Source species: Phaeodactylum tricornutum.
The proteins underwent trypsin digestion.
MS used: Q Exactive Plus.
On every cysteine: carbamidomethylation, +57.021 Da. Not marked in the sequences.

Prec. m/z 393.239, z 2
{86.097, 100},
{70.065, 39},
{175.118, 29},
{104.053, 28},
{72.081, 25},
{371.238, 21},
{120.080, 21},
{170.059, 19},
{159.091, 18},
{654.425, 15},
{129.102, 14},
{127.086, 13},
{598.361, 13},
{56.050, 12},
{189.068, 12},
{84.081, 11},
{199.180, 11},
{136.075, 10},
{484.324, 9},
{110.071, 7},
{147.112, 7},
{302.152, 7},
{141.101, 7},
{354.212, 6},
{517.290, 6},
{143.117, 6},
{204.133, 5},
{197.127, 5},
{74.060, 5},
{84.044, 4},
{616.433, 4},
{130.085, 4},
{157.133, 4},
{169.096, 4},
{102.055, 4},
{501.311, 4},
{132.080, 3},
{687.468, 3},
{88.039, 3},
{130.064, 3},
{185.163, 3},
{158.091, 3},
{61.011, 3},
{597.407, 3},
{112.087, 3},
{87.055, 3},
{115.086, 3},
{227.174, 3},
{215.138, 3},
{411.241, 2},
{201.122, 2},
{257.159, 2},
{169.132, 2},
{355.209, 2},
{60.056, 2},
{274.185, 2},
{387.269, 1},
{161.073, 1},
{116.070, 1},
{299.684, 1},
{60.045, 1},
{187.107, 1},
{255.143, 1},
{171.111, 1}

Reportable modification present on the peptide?
None to report.

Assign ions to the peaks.
175.118  y1 +R
274.185  y2 +V
371.238  y3 +P
484.324  y4 +I
597.407  y5 +L
654.425  y6 +G
189.068  b2 +MG
302.152  b3 +L
158.091  y1-NH3
257.159  y2-NH3
354.212  y3-NH3
161.073  a2
143.117  internal-GL-CO
169.132  internal-PV-CO
171.111  internal-GL
197.127  internal-PV
199.180  internal-LI-CO
227.174  internal-LI
70.065  P immonium
72.081  V immonium
86.097  L/I immonium
104.053  M immonium
112.087  R-NH3 immonium

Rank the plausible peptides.
MGLIPVR
Conf.: almost certain, 99%

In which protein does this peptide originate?
DNA-directed RNA polymerase RpoA/D/Rpb3-type domain-containing protein (PTTT1_LOCUS25548, A0A8J9SA78), residues 68 to 74.

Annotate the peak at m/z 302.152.
That peak, m/z 302.152, is b3: the first 3 residues (MGL), charge 1+.